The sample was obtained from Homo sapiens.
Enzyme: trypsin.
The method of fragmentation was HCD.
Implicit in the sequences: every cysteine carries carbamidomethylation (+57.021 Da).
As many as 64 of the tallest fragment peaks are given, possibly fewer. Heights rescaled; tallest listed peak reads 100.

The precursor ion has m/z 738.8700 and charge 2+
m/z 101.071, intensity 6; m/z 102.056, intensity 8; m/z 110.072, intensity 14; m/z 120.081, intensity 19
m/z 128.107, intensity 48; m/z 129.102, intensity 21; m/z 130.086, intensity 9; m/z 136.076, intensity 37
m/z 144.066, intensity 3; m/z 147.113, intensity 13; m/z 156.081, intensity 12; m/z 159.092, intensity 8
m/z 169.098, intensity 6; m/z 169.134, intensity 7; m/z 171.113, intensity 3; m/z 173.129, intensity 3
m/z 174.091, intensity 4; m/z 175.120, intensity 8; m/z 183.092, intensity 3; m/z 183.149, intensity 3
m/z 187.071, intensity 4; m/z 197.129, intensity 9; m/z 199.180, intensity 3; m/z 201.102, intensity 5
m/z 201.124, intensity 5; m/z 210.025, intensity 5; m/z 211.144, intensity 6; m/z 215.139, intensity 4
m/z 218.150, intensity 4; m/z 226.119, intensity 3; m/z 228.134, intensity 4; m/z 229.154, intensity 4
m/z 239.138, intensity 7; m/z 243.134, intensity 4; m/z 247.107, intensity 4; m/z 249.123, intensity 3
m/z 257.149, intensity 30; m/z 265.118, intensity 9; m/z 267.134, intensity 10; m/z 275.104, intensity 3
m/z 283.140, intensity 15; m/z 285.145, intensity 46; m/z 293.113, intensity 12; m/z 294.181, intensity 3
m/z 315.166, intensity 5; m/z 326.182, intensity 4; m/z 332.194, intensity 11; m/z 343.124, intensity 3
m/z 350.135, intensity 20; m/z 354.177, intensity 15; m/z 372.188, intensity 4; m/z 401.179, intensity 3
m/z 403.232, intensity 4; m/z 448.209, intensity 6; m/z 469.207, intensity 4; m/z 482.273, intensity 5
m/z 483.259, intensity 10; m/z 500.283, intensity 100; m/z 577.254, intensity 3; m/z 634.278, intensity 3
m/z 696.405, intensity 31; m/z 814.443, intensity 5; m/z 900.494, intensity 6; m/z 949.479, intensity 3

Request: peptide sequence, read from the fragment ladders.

A precursor at m/z 738.8700 with charge 2+ means a neutral mass of 1475.725 Da.

y fragments, read from the C-terminus, starting with one water and one proton (19.018):
y1 147.113: +128.095 = K
y2 218.150: +71.037 = A
y3 332.194: +114.044 = N
y4 403.232: +71.038 = A
y5 500.283: +97.051 = P
y7 696.405: +196.122 = a gap (could be P + V, in either order)
y9 900.494: +204.089 = a gap (could be F + G, in either order)
Mass difference, last y ion to MH+: 576.24 = a stretch of undetermined residues

b series, N-terminal residue first, counted from a proton (1.007):
b2 285.145: +284.138 = a gap (could be F + H, in either order)
b3 448.209: +163.064 = Y
b4 577.254: +129.045 = E
b5 634.278: +57.024 = G

Across the two ladders, b 634.278 to the complement of y 696.405: 147.06 = F

These steps get as far as [284.138 Da]YEGF[196.122 Da]PANAK, leaving the gaps open.

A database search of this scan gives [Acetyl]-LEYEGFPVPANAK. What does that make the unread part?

[Acetyl]-LE weighs 284.137, for the gap of 284.138.
PV weighs 196.121, for the gap of 196.122.
The whole peptide comes to 1475.730 Da, against 1475.725 measured.

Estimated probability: 0.99
Peaks accounted for: imm. E 102.06; imm. F 120.08; a1 128.11; y1-H2O 129.10; y1-NH3 130.09; imm. Y 136.08; y1 147.11; PA internal 169.10; PV-CO internal 169.13; EG internal 187.07; PV internal 197.13; y2-NH3 201.12; y2 218.15; a2 257.15; EY-CO internal 265.12; b2-H2O 267.13; EY-H2O internal 275.10; PAN internal 283.14; b2 285.15; EY internal 293.11; PVP internal 294.18; y3-NH3 315.17; y3 332.19; YEG internal 350.14; PANA internal 354.18; y4 403.23; b3 448.21; y5-NH3 483.26; y5 500.28; b4 577.25; b5 634.28; y7 696.41; y9 900.49